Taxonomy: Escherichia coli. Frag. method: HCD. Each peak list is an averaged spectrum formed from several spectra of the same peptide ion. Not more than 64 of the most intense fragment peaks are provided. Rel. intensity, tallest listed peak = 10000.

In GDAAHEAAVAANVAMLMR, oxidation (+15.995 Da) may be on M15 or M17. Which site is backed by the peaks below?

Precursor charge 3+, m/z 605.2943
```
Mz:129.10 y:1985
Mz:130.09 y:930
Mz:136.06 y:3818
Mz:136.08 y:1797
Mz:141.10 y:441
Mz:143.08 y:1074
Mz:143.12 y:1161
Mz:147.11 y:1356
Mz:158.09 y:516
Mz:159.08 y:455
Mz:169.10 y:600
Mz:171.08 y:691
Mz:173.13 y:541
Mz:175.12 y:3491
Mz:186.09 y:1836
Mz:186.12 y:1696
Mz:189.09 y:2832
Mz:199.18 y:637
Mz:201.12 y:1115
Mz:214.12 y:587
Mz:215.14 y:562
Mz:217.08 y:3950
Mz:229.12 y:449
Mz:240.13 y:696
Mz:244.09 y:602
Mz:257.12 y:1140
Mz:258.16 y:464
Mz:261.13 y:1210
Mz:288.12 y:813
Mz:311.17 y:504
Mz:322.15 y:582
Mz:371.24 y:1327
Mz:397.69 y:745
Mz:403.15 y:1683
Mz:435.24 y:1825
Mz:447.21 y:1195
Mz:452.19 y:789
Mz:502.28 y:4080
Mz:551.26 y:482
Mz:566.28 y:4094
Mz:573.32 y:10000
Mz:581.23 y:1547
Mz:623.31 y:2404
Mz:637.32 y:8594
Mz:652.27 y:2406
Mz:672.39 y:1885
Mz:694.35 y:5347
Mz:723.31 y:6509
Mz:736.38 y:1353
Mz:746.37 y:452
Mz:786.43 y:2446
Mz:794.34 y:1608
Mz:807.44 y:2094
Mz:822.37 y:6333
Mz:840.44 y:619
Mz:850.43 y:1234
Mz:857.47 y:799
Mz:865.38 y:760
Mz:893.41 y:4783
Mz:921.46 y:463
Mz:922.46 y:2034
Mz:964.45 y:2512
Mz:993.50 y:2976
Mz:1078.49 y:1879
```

M17 bears the modification, and the peptide is GDAAHEAAVAANVAMLM(+15.99)R. Ion(s) y2 at 322.15 and y3 at 435.24: match for M17, no match for M15.

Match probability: 0.98
Fragment ions:
| m/z | ion |
|---|---|
| 143.08 | int(AA) |
| 158.09 | y1-NH3 |
| 175.12 | y1 |
| 186.09 | int(AN) |
| 186.12 | int(NV-CO) |
| 214.12 | int(NV) |
| 244.09 | b3 |
| 257.12 | int(AAN) |
| 258.16 | y2-CH4SO |
| 261.13 | int(LM(+15.99)) |
| 322.15 | y2 |
| 371.24 | y3-CH4SO |
| 435.24 | y3 |
| 447.21 | b10++ |
| 452.19 | b5 |
| 502.28 | y4-CH4SO |
| 566.28 | y4 |
| 573.32 | y5-CH4SO |
| 581.23 | b6 |
| 637.32 | y5 |
| 652.27 | b7 |
| 672.39 | y6-CH4SO |
| 723.31 | b8 |
| 736.38 | y6 |
| 786.43 | y7-CH4SO |
| 822.37 | b9 |
| 850.43 | y7 |
| 857.47 | y8-CH4SO |
| 893.41 | b10 |
| 921.46 | y8 |
| 964.45 | b11 |
| 1078.49 | b12 |